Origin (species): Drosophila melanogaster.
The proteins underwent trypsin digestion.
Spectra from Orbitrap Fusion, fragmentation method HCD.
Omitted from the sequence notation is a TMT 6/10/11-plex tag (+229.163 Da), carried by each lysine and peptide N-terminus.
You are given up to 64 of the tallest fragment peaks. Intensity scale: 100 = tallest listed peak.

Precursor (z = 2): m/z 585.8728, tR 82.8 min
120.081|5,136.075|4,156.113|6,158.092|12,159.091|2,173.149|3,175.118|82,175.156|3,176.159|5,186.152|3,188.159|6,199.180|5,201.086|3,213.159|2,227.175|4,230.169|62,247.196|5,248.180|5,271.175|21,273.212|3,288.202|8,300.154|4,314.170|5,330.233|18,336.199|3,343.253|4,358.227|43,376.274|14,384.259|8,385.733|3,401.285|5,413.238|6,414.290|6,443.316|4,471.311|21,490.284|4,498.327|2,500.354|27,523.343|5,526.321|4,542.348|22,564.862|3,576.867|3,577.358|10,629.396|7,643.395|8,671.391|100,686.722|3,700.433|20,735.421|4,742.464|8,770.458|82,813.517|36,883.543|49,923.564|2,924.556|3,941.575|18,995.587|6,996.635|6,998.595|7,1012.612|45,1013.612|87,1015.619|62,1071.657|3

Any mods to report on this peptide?
None.

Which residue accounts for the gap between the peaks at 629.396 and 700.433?
The two peaks differ by 71.037; this matches alanine (A), residue mass 71.037.

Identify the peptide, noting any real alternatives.
QLAEVLLR [0.99]

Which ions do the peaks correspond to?
175.12 (y1 +R), 288.20 (y2 +L), 401.29 (y3 +L), 500.35 (y4 +V), 629.40 (y5 +E), 700.43 (y6 +A), 813.52 (y7 +L), 358.23 (b1 +Q), 471.31 (b2 +L), 542.35 (b3 +A), 671.39 (b4 +E), 770.46 (b5 +V), 883.54 (b6 +L), 996.64 (b7 +L), 158.09 (y1-NH3), 271.18 (y2-NH3), 384.26 (y3-NH3), 330.23 (a1), 443.32 (a2), 643.40 (a4), 742.46 (a5), 576.87 (precursor-H2O++), 577.36 (precursor-NH3++), 199.18 (LL-CO internal), 201.09 (AE internal), 213.16 (VL internal), 227.18 (LL internal), 300.15 (AEV internal), 314.17 (LAE internal), 413.24 (LAEV internal), 230.17 (tag ion)

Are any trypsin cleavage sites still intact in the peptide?
Zero.